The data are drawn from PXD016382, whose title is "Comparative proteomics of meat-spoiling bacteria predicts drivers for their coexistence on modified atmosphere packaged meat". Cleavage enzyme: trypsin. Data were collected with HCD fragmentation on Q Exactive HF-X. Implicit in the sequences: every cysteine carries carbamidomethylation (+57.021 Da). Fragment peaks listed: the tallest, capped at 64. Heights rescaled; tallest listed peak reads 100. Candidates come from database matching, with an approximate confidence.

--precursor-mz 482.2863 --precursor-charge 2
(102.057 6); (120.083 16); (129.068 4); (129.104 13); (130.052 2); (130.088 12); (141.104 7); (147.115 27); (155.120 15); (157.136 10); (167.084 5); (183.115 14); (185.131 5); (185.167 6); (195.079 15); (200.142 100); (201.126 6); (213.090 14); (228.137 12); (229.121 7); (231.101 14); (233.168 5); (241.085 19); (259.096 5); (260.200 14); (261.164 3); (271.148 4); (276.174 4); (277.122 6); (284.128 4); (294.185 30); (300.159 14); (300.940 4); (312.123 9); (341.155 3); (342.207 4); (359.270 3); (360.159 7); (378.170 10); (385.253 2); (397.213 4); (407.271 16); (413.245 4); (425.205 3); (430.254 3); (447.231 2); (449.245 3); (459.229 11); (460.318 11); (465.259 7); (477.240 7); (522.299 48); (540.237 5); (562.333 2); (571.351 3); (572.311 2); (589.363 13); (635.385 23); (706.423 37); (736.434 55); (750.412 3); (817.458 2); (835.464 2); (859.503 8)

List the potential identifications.
NIFETVIK
Match probability: 99%

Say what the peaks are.
* 147.115 = y1
* 260.200 = y2
* 359.270 = y3
* 460.318 = y4
* 589.363 = y5
* 736.434 = y6
* 228.137 = b2
* 817.458 = b7
* 129.104 = y1-H2O
* 130.088 = y1-NH3
* 571.351 = y5-H2O
* 200.142 = a2
* 360.159 = FET-H2O internal
* 378.170 = FET internal
* 477.240 = FETV internal
* 102.057 = E immonium
* 120.083 = F immonium
Probably mixed in: EEALDLFK/2 at m/z 482.76, with b2 259.096, y2 294.185, y3 407.271, y4 522.299, y5 635.385, y6 706.423, y7 835.464